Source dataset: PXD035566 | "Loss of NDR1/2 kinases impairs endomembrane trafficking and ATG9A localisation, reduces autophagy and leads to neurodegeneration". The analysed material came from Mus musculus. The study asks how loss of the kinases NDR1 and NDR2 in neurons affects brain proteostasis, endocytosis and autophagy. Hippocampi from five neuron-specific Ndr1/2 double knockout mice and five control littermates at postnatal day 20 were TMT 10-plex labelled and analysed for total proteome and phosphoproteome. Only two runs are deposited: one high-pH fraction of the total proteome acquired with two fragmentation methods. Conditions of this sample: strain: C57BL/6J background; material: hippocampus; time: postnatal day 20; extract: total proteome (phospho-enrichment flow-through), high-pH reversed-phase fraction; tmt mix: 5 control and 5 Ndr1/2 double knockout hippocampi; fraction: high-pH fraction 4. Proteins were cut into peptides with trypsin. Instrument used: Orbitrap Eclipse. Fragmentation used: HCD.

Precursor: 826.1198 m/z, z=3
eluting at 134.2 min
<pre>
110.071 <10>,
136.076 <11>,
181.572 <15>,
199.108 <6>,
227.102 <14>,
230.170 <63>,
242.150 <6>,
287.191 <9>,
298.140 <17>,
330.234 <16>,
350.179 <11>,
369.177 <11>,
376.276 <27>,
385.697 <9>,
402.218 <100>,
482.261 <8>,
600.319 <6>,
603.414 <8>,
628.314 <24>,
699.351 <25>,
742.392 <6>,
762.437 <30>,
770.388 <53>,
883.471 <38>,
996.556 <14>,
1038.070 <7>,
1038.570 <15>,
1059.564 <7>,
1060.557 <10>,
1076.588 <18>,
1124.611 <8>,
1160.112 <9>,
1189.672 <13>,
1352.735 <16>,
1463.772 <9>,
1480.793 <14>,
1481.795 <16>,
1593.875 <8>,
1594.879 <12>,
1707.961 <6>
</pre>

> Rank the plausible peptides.
1. (tmt)-GDPEAALIQYLTNEEARK(tmt) (99%)

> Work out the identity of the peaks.
ion	m/z
y1 +K(tmt)	376.276
y3 +AR	603.414
y7	1076.588
y8 +L	1189.672
y9 +Y	1352.735
y10 +Q	1480.793
y11 +I	1593.875
y16^2+	1038.070
b1 +(tmt)-G	287.191
b2 +D	402.218
b4 +PE	628.314
b5 +A	699.351
b6 +A	770.388
b7 +L	883.471
b8 +I	996.556
b9 +Q	1124.611
y7-NH3	1059.564
y10-NH3	1463.772
a4	600.319
a6	742.392
int PE-CO	199.108
int PE	227.102
int IQ	242.150
int PEA	298.140
int PEAA	369.177
int PEAAL	482.261
immonium Y	136.076
cleaved tag	230.170
y16^2+ iso1	1038.570
y10 iso1	1481.795
y11 iso1	1594.879

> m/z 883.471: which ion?
What appears at m/z 883.471 is b7, namely the first 7 residues (GDPEAAL), charge 1+.

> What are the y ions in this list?
y1, y3, y7, y8, y9, y10, y11 and y16.